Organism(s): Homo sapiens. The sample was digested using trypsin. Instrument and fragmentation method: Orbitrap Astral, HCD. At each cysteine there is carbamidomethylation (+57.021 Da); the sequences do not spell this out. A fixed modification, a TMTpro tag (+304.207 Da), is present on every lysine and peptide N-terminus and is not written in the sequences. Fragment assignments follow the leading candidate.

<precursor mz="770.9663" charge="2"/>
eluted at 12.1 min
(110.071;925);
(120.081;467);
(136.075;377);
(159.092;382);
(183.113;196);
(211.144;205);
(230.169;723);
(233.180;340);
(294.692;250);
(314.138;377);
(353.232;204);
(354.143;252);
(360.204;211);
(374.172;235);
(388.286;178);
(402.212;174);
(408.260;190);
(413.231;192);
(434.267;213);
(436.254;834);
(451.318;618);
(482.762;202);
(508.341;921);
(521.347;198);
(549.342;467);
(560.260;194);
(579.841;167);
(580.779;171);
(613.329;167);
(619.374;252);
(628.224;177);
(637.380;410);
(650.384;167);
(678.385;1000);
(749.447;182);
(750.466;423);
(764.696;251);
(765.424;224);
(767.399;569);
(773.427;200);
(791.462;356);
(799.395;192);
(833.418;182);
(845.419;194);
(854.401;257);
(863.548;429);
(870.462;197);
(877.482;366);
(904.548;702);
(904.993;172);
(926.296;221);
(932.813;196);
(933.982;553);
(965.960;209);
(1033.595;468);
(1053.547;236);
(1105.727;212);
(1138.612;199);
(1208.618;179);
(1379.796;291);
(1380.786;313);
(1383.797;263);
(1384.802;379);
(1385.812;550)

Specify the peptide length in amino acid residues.
It has 8 residues.

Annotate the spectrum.
- y1 +K, 451.318
- y2 +G, 508.341
- y3 +E, 637.380
- y4 +L, 750.466
- y5 +I, 863.548
- b1 +M, 436.254
- b2 +L, 549.342
- b3 +E, 678.385
- b4 +I, 791.462
- b5 +L, 904.548
- b6 +E, 1033.595
- y3-H2O, 619.374
- a1, 408.260
- a2, 521.347
- a3, 650.384

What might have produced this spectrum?
MLEILEGK
Posterior probability: 99%
Not ruled out: nothing close

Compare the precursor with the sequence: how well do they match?
Using the theoretical m/z of 770.9668, one obtains an error of -0.7 ppm.

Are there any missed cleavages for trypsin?
None.

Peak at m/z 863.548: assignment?
Ion y5 is the peak at m/z 863.548: the last 5 residues (ILEGK), charge 1+.